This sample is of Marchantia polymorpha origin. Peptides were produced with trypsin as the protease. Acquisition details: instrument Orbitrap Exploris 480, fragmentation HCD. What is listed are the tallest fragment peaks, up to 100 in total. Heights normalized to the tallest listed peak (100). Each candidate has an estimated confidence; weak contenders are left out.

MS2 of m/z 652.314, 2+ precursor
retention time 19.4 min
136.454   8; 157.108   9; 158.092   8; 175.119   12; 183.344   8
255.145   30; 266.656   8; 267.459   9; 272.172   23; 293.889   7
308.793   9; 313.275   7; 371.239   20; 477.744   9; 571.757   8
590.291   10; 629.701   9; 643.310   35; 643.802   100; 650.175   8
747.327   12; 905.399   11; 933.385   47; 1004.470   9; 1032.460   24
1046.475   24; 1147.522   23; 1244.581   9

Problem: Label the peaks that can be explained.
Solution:
y1: 175.119
y2: 272.172
y3: 371.239
y10: 1046.475
y11: 1147.522
b7: 747.327
b9: 933.385
b10: 1032.460
y1-H2O: 157.108
y1-NH3: 158.092
y2-NH3: 255.145
a9: 905.399
a10: 1004.470
parent-H2O++: 643.310
parent-NH3++: 643.802

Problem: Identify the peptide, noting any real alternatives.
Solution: {"RTSEGSEGEVPR": "99%"}

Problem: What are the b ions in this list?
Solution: b7, b9 and b10.